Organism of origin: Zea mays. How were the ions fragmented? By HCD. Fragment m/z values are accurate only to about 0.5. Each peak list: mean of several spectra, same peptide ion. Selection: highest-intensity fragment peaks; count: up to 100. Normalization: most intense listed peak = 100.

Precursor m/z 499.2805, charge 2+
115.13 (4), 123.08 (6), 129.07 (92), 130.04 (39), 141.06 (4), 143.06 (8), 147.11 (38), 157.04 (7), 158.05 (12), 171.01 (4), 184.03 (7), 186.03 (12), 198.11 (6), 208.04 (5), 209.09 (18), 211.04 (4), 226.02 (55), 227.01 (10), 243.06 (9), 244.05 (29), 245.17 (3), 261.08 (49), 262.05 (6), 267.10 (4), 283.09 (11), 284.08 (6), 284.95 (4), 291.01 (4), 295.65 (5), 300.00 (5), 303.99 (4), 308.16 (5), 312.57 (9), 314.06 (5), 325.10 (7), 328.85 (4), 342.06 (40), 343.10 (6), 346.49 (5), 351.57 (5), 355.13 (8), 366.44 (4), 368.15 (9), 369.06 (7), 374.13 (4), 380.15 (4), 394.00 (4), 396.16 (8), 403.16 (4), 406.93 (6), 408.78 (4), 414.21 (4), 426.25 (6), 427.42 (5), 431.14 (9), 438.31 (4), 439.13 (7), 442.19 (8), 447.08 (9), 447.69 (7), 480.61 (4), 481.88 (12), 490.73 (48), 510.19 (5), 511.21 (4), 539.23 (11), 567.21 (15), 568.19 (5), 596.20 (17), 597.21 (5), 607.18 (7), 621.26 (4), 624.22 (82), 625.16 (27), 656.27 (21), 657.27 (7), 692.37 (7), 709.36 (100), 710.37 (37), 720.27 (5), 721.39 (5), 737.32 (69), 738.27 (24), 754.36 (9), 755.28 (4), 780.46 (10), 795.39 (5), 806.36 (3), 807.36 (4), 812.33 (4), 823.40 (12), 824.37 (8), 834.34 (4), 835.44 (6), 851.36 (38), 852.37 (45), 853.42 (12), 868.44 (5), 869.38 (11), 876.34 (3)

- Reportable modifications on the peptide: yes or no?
  No modification to report.

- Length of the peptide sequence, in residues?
  9 amino acid residues.

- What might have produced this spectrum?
  NARPQGINK (99%)

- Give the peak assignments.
  - 129.07: y1-H2O
- 147.11: y1
- 158.05: a2
- 186.03: b2
- 243.06: y2-H2O
- 244.05: y2-NH3
- 261.08: y2
- 312.57: b6 2+
- 314.06: a3
- 325.10: b3-NH3
- 342.06: b3
- 374.13: y3
- 414.21: y4-NH3
- 431.14: y4
- 439.13: b4
- 442.19: y8 2+
- 539.23: a5
- 567.21: b5
- 568.19: b5 M+1
- 596.20: a6
- 607.18: b6-NH3
- 624.22: b6
- 625.16: b6 M+1
- 656.27: y6
- 657.27: y6 M+1
- 720.27: b7-NH3
- 737.32: b7
- 738.27: b7 M+1
- 795.39: y7-NH3
- 812.33: y7
- 823.40: a8
- 834.34: b8-NH3
- 851.36: b8

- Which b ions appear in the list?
  b2, b3, b4, b5, b6, b7 and b8.

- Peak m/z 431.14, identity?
  That peak, m/z 431.14, is y4: the last 4 residues (GINK), charge 1+.